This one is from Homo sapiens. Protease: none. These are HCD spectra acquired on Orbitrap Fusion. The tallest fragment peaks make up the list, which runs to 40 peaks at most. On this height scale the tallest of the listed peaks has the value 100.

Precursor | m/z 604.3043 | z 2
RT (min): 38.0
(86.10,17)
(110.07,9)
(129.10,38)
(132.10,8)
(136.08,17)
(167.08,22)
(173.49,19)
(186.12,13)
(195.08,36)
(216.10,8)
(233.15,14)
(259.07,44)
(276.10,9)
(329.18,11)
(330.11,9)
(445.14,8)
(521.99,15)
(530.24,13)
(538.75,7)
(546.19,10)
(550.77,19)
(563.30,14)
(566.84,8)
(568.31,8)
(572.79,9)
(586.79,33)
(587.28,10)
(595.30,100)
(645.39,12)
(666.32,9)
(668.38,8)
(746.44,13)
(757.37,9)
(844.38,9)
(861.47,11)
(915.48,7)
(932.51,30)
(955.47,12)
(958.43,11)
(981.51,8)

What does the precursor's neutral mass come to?
In daltons, 1206.594, from (m/z − 1.00728) × 2.

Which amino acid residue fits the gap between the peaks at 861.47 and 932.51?
The peaks are 71.04 apart, matching alanine (A) with residue mass 71.04.

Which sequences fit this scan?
{"QM[+15.9949]ADTGKLNTL": 0.99}

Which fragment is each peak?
[(86.10, "L/I immonium"), (132.10, "y1"), (186.12, "internal GK"), (216.10, "internal NT"), (233.15, "y2"), (259.07, "b2-NH3"), (276.10, "b2"), (329.18, "y3-H2O"), (330.11, "b3-NH3"), (445.14, "b4-NH3"), (530.24, "b10-NH3²⁺"), (538.75, "b10²⁺"), (546.19, "b5-NH3"), (595.30, "parent-H2O²⁺"), (645.39, "y6"), (746.44, "y7"), (844.38, "b8-NH3"), (861.47, "y8"), (915.48, "y9-NH3"), (932.51, "y9"), (958.43, "b9-NH3")]

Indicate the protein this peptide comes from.
Heterogeneous nuclear ribonucleoprotein U (HNRNPU, Q00839), residues 545 to 555.